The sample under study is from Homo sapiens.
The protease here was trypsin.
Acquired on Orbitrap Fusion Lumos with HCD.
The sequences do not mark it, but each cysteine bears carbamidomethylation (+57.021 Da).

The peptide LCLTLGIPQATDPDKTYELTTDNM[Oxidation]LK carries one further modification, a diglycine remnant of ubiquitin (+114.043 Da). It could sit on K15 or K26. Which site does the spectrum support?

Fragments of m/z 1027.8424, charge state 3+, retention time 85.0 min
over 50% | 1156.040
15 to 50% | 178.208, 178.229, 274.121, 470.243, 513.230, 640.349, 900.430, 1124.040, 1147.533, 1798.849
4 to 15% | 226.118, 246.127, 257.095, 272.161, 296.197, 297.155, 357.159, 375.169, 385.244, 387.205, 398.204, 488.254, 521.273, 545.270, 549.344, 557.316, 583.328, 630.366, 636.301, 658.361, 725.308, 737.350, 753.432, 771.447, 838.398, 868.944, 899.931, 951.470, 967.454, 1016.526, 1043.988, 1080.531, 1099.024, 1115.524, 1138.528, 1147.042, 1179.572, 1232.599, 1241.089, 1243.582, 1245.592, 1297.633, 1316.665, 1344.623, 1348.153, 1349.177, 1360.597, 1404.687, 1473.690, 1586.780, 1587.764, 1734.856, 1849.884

A fit to y7 at 838.398, y10 at 1243.582 and y11 at 1344.623 is obtained with K15 and not with K26. Site = K15; peptide = LCLTLGIPQATDPDK[GG]TYELTTDNM[Oxidation]LK.

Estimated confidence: 99%
Peak labels: 1156.040 = y19^2, 513.230 = int PQATD, 274.121 = b2, 1124.040 = y19-64^2, 1798.849 = y14, 1147.533 = y19-17^2, 470.243 = b4-18, 640.349 = b6-18, 900.430 = y14^2+i, 658.361 = b6, 838.398 = y7, 1243.582 = y10, 1241.089 = y21^2, 899.931 = y14^2, 1344.623 = y11, 488.254 = b4, 1147.042 = y19-18^2, 753.432 = b7-18, 951.470 = y8, 357.159 = int CLT-18, 521.273 = y4, 385.244 = int LTLG, 226.118 = int PQ, 737.350 = y6, 387.205 = b3, 1080.531 = y9, 1734.856 = y14-64, 771.447 = b7, 636.301 = y5, 375.169 = int CLT, 297.155 = int PQA, 630.366 = a6, 1297.633 = y22^2, 398.204 = int PQAT, 1404.687 = y24^2, 272.161 = int TLG, 583.328 = b5-18, 1586.780 = y12, 1232.599 = y21-17^2, 1849.884 = y15-64, 246.127 = a2, 1016.526 = y9-64, 1348.153 = y23^2